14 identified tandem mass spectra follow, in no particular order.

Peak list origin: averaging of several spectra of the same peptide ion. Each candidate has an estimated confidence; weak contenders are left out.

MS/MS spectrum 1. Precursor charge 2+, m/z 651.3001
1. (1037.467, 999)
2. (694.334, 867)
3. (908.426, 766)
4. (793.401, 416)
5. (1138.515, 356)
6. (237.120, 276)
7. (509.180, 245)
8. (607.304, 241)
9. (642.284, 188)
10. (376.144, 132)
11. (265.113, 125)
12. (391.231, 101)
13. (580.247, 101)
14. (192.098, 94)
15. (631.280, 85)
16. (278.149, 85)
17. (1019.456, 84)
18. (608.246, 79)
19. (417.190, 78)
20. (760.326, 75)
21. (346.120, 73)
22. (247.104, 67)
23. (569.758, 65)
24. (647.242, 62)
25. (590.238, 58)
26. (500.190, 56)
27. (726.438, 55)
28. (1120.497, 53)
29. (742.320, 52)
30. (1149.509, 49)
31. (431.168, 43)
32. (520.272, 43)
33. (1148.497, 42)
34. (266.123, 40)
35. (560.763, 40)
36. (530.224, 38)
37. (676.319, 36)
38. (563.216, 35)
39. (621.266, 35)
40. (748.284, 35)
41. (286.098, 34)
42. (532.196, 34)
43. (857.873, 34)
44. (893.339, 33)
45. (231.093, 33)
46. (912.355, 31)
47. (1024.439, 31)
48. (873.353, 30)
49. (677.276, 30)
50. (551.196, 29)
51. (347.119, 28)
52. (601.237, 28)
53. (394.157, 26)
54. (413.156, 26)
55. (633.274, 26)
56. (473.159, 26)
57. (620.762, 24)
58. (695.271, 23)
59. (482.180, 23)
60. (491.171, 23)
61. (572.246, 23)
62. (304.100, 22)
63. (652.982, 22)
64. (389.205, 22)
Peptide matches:
1. YTEDVSSEIMK (confidence 0.99)
Molecular formula: C55H88N12O22S; Theoretical neutral mass: 1300.5857 Da; Explained intensity: 83%
Explained peaks:
278.149 y2
391.231 y3
520.272 y4
607.304 y5
694.334 y6
793.401 y7
908.426 y8
1037.467 y9
1138.515 y10
569.758 y10 2+
265.113 b2
394.157 b3
509.180 b4
608.246 b5
695.271 b6
1024.439 b9
676.319 y6-H2O
1019.456 y9-H2O
1120.497 y10-H2O
247.104 b2-H2O
376.144 b3-H2O
491.171 b4-H2O
590.238 b5-H2O
677.276 b6-H2O
893.339 b8-H2O
237.120 a2
580.247 a5
642.284 parent-H2O 2+
231.093 int. TE
346.120 int. TED
417.190 int. SSEI
431.168 int. EDVS
347.119 int. TED isotope

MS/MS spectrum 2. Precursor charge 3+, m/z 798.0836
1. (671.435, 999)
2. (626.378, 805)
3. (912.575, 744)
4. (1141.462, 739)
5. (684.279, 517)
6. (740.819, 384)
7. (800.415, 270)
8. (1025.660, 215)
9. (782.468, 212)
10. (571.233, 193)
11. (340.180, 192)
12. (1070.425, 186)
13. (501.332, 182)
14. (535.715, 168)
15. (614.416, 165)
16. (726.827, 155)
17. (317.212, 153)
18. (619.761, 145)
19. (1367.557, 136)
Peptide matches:
1. VVGVHMC[Carbamidomethyl]GDDAPEIIQGIAIAVK (confidence 0.90)
Molecular formula: C104H174N28O32S2; Theoretical neutral mass: 2391.2290 Da; Explained intensity: 94%
Explained peaks:
317.212 y3
501.332 y5
614.416 y6
671.435 y7
912.575 y9
1025.660 y10
626.378 y12 2+
1070.425 b10
535.715 b10 2+
1141.462 b11
571.233 b11 2+
619.761 b12 2+
1367.557 b13
684.279 b13 2+
740.819 b14 2+
782.468 y8-NH3
340.180 int. PEI

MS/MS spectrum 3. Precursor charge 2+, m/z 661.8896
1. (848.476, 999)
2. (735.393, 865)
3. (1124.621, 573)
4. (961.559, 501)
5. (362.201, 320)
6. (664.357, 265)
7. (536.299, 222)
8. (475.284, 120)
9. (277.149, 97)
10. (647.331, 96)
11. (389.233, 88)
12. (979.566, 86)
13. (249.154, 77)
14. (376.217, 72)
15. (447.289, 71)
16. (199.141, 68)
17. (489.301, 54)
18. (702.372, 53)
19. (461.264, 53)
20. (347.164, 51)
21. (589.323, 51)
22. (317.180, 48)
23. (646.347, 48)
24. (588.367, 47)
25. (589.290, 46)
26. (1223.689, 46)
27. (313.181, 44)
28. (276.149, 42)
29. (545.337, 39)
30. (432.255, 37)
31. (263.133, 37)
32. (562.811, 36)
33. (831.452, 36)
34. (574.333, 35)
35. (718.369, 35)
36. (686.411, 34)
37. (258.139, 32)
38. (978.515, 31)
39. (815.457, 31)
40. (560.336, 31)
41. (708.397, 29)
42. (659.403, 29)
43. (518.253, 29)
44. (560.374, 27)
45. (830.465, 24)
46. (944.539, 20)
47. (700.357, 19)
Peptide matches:
1. VVYLLAQFLEK (confidence 0.99)
Molecular formula: C65H103N13O16; Theoretical neutral mass: 1321.7646 Da; Explained intensity: 90%
Explained peaks:
276.149 y2
389.233 y3
536.299 y4
664.357 y5
735.393 y6
848.476 y7
961.559 y8
1124.621 y9
562.811 y9 2+
1223.689 y10
199.141 b2
362.201 b3
475.284 b4
588.367 b5
659.403 b6
258.139 y2-H2O
646.347 y5-H2O
647.331 y5-NH3
718.369 y6-NH3
830.465 y7-H2O
831.452 y7-NH3
944.539 y8-NH3
447.289 a4
560.374 a5
249.154 int. YL-CO
263.133 int. VY
277.149 int. YL
313.181 int. LAQ
347.164 int. AQF
376.217 int. VYL
461.264 int. YLLA
489.301 int. VYLL
518.253 int. QFLE

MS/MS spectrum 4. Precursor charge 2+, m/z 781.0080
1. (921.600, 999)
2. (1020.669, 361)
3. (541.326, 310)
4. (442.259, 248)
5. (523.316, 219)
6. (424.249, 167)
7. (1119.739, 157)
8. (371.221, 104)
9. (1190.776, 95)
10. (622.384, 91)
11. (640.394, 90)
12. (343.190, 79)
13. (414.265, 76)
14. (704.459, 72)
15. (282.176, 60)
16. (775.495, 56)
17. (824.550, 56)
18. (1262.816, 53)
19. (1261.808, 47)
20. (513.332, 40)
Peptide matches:
1. VTVAAVVPPLVLALAK (confidence 0.90)
Molecular formula: C75H133N17O18; Theoretical neutral mass: 1560.0015 Da; Explained intensity: 96%
Explained peaks:
824.550 y8
921.600 y9
1020.669 y10
1119.739 y11
1190.776 y12
1261.808 y13
371.221 b4
442.259 b5
541.326 b6
640.394 b7
282.176 b3-H2O
424.249 b5-H2O
523.316 b6-H2O
622.384 b7-H2O
414.265 a5
513.332 a6
343.190 int. TVAA
1262.816 y13 isotope

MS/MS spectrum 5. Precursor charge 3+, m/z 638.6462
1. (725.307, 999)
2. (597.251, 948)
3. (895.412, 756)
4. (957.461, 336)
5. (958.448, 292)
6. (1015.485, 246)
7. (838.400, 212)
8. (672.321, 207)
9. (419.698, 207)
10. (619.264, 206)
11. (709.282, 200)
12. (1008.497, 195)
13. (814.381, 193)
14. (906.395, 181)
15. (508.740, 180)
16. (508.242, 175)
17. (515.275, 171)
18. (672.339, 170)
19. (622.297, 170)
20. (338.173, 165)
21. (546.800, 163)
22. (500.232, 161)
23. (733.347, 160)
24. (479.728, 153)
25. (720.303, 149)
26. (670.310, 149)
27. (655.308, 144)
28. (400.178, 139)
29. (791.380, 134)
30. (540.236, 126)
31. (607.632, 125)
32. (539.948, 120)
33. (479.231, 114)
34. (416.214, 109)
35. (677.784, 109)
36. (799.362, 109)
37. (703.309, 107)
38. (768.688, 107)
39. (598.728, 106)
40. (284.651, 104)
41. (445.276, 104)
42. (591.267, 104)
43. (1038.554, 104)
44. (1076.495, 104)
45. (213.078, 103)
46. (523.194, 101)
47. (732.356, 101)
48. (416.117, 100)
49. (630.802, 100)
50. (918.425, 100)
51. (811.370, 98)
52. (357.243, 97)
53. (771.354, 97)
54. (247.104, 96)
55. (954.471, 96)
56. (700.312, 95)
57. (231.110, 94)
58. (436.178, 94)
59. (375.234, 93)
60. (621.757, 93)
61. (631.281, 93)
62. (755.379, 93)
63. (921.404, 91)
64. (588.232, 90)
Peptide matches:
1. VSTPDATYALGLQGSDYR (confidence 0.99)
Molecular formula: C83H128N22O30; Theoretical neutral mass: 1912.9167 Da; Explained intensity: 46%
Explained peaks:
338.173 y2
540.236 y4
597.251 y5
725.307 y6
838.400 y7
419.698 y7 2+
895.412 y8
1008.497 y9
672.339 y12 2+
500.232 b5
672.321 b7
906.395 b9
1076.495 b11
436.178 y3-NH3
523.194 y4-NH3
957.461 parent 2+
619.264 int. PDATYA

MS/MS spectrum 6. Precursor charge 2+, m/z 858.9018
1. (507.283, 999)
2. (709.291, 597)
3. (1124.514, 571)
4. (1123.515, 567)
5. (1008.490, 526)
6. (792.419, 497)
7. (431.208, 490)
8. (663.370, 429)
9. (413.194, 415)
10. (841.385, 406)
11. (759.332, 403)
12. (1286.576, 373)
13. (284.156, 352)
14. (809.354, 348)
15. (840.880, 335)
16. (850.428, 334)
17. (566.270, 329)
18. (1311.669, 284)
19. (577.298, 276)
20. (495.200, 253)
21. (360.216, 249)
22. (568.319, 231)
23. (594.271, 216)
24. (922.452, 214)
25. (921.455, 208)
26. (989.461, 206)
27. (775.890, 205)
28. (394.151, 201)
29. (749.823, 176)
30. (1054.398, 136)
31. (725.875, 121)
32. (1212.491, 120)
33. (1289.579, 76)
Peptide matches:
1. VTTEYDSEEGVFVNK (confidence 0.99)
Molecular formula: C75H113N17O29; Theoretical neutral mass: 1715.7890 Da; Explained intensity: 73%
Explained peaks:
360.216 y3
507.283 y4
663.370 y6
792.419 y7
921.455 y8
1008.490 y9
1123.515 y10
1286.576 y11
809.354 y14 2+
431.208 b4
594.271 b5
709.291 b6
1054.398 b9
749.823 y13-H2O 2+
284.156 b3-H2O
413.194 b4-H2O
566.270 a5
394.151 int. TEY
495.200 int. TTEY
922.452 y8 isotope
1124.514 y10 isotope

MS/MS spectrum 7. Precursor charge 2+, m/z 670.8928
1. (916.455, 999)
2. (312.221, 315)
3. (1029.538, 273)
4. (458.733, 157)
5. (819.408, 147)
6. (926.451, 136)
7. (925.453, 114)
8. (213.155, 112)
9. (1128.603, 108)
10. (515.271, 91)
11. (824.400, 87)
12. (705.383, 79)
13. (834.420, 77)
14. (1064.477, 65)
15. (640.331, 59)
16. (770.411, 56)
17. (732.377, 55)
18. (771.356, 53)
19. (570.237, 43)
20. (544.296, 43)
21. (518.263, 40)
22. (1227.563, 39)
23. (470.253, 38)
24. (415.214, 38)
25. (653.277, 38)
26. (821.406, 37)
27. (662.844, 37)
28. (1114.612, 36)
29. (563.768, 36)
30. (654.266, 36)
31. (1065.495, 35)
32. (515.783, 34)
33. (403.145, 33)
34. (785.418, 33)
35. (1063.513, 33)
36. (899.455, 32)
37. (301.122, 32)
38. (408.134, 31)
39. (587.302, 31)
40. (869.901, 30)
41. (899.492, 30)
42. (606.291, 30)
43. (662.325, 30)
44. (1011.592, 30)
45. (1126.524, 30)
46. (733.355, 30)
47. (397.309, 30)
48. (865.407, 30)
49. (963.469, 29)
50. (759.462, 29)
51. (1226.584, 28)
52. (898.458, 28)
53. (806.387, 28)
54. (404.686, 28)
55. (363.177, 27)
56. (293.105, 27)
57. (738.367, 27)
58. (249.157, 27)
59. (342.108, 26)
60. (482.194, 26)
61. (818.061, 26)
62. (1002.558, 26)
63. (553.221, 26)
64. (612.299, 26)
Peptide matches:
1. VLVLPSGQEATVK (confidence 0.90)
Molecular formula: C60H105N15O19; Theoretical neutral mass: 1339.7711 Da; Explained intensity: 52%
Explained peaks:
732.377 y7
819.408 y8
916.455 y9
458.733 y9 2+
1029.538 y10
515.271 y10 2+
1128.603 y11
213.155 b2
312.221 b3
570.237 int. PSGQEA

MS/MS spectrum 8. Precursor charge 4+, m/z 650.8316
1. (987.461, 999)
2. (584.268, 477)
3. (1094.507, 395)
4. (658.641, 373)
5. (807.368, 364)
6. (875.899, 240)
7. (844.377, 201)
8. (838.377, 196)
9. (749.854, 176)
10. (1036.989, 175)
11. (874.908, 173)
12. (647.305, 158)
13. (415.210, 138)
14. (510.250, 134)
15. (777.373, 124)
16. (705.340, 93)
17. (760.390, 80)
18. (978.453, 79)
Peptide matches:
1. VISIDVPQVWNHHEWIHSFEK (confidence 0.90)
Molecular formula: C122H174N32O32; Theoretical neutral mass: 2599.2972 Da; Explained intensity: 59%
Explained peaks:
510.250 y4
647.305 y5
760.390 y6
874.908 y13 2+
987.461 y15 2+
658.641 y15 3+
1036.989 y16 2+
1094.507 y17 2+
978.453 y15-H2O 2+
415.210 int. SIDV

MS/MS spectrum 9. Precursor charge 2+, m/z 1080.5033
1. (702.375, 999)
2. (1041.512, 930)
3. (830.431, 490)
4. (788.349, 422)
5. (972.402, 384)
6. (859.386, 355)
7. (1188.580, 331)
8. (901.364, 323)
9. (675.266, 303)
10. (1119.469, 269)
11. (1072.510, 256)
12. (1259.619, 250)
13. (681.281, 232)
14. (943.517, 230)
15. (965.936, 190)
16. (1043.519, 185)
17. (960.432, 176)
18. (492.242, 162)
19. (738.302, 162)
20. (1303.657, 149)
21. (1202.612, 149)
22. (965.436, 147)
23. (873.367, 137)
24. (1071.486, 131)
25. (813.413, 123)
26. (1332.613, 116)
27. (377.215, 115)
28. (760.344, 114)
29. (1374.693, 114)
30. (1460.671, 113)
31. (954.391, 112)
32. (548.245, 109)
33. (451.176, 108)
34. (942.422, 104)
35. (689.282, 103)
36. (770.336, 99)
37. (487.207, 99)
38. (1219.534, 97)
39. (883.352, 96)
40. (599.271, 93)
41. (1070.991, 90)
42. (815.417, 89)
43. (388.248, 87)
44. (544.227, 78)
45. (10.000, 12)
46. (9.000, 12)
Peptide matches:
1. VMFSTDGYAFPETYYLGAK (confidence 0.90)
Molecular formula: C102H142N20O30S; Theoretical neutral mass: 2158.9921 Da; Explained intensity: 43%
Explained peaks:
388.248 y4
815.417 y7
1041.512 y9
1188.580 y10
1259.619 y11
965.436 y17 2+
681.281 b6
738.302 b7
901.364 b8
972.402 b9
1119.469 b10
548.245 b5-H2O
883.352 b8-H2O
954.391 b9-H2O
873.367 a8
1071.486 parent-H2O 2+
451.176 int. FSTD
965.936 y17 2+ isotope

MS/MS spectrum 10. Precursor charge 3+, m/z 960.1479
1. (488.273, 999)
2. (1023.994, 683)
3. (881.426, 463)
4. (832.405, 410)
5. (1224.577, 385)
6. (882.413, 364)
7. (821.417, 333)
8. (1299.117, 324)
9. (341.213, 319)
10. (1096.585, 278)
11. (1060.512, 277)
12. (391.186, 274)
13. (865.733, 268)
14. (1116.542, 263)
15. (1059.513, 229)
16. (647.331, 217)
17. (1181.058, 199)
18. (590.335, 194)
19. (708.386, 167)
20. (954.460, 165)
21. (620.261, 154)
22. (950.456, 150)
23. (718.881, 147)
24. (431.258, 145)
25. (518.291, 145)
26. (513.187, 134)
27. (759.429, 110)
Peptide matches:
1. VIAFSENAPEMLTTVSHAVPNVDDPPK (confidence 0.90)
Molecular formula: C127H200N32O42S; Theoretical neutral mass: 2877.4219 Da; Explained intensity: 50%
Explained peaks:
341.213 y3
881.426 y8
1023.994 y19 2+
1059.513 y20 2+
1116.542 y21 2+
1181.058 y22 2+
1224.577 y23 2+
865.733 y24 3+
431.258 b4
518.291 b5
647.331 b6
832.405 b8
954.460 parent-NH3 3+

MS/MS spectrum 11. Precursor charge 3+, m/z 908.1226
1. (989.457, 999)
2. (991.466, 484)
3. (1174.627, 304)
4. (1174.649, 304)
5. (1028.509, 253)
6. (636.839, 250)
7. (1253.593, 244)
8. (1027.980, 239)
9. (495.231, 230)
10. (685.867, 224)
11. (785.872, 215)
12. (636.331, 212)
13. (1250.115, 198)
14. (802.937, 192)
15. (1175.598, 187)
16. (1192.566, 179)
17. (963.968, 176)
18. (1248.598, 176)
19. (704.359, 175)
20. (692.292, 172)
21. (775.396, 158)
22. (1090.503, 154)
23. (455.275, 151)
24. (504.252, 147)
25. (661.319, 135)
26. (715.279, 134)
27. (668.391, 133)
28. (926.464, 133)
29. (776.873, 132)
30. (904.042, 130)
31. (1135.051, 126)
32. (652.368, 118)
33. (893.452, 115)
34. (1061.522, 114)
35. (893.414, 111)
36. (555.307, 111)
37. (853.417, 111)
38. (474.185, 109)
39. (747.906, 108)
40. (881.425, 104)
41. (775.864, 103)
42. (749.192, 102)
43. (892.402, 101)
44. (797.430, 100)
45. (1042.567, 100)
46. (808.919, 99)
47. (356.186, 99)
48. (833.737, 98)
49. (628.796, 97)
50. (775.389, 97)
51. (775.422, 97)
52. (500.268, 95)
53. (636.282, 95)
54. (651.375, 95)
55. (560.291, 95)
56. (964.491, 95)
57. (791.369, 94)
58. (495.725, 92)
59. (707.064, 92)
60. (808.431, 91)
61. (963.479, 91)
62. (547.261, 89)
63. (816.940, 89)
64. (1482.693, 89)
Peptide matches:
1. VLIDNIEEYAPIVYTPTVGLVC[Carbamidomethyl]Q[Deamidated]N[Deamidated] (confidence 0.90)
Molecular formula: C123H192N26O41S; Theoretical neutral mass: 2721.3459 Da; Explained intensity: 24%
Explained peaks:
692.292 y6
791.369 y7
892.402 y8
989.457 y9
1090.503 y10
1253.593 y11
555.307 b5
668.391 b6
797.430 b7
926.464 b8
651.375 b6-NH3
893.414 y8 isotope

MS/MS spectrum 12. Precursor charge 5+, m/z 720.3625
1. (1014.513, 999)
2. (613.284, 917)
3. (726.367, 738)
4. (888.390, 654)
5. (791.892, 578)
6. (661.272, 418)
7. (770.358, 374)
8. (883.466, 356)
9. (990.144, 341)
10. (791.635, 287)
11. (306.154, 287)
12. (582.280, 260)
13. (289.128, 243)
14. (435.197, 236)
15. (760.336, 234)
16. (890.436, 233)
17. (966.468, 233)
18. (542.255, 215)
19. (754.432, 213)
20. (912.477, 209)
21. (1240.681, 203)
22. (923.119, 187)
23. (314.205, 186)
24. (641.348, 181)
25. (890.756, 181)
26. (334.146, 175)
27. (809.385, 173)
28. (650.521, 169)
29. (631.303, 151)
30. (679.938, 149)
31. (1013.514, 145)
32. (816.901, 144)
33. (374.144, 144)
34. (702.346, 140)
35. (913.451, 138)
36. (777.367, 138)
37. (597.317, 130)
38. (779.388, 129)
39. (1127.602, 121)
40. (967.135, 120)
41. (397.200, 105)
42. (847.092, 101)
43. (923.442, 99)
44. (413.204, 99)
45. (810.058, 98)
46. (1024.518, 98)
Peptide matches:
1. WFTPVAEVELC[Carbamidomethyl]GHATLASAHFLFTSVLAEHEK (confidence 0.90)
Molecular formula: C166H245N41O47S; Theoretical neutral mass: 3596.7762 Da; Explained intensity: 35%
Explained peaks:
413.204 y3
542.255 y4
613.284 y5
726.367 y6
912.477 y8
1013.514 y9
779.388 y13 2+
809.385 y22 3+
847.092 y23 3+
923.119 y25 3+
334.146 b2
435.197 b3
631.303 b5
702.346 b6
306.154 a2
397.200 int. PVAE
923.442 y25 3+ isotope

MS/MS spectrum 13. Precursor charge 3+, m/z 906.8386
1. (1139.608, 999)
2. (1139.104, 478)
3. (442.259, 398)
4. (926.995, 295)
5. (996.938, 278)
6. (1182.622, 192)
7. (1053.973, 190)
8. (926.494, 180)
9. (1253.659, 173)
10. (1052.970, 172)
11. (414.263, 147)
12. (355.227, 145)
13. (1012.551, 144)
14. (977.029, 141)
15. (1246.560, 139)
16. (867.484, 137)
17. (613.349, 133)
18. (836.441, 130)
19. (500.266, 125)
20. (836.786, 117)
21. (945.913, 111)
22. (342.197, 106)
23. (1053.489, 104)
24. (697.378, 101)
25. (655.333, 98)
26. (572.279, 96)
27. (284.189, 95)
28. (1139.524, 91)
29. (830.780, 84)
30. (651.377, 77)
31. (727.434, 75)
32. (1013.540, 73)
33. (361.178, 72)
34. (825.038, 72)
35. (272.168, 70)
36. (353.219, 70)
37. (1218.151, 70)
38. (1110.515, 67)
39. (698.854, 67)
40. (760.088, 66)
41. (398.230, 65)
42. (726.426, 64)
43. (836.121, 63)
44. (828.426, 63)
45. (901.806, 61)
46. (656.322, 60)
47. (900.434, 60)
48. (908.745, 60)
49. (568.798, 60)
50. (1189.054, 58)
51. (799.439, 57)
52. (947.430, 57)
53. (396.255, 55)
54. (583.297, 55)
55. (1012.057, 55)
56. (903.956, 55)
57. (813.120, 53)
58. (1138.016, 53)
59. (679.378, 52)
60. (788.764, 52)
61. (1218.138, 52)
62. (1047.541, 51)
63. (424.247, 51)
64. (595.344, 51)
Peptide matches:
1. VIAASPSAAVPVLFKPLAAC[Carbamidomethyl]LASPDPR (confidence 0.90)
Molecular formula: C124H204N32O34S; Theoretical neutral mass: 2717.4938 Da; Explained intensity: 48%
Explained peaks:
272.168 y2
828.426 y15 2+
926.494 y17 2+
1139.104 y22 2+
1182.622 y23 2+
1218.151 y24 2+
1253.659 y25 2+
284.189 b3
355.227 b4
442.259 b5
697.378 b8
867.484 b10
726.426 b15 2+
424.247 b5-H2O
679.378 b8-H2O
414.263 a5
926.995 y17 2+ isotope
1139.608 y22 2+ isotope

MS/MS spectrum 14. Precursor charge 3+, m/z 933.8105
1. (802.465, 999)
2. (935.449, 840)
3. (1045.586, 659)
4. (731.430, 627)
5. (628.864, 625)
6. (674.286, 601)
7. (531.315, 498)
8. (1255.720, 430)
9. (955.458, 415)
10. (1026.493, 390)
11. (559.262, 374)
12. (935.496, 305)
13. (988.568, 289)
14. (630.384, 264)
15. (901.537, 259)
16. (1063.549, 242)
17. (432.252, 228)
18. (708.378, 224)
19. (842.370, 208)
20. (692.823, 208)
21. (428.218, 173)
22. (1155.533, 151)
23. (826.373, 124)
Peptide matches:
1. VAAWMDPALAEQTC[Carbamidomethyl]PLGSVATVVSVAR (confidence 0.99)
Molecular formula: C122H199N33O38S2; Theoretical neutral mass: 2798.4095 Da; Explained intensity: 77%
Explained peaks:
432.252 y4
531.315 y5
630.384 y6
731.430 y7
802.465 y8
901.537 y9
988.568 y10
1045.586 y11
1255.720 y13
708.378 y14 2+
1063.549 y21 2+
428.218 b4
559.262 b5
674.286 b6
842.370 b8
955.458 b9
1026.493 b10
1155.533 b11

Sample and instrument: Taxon: Zea mays. Fragmentation method: CID.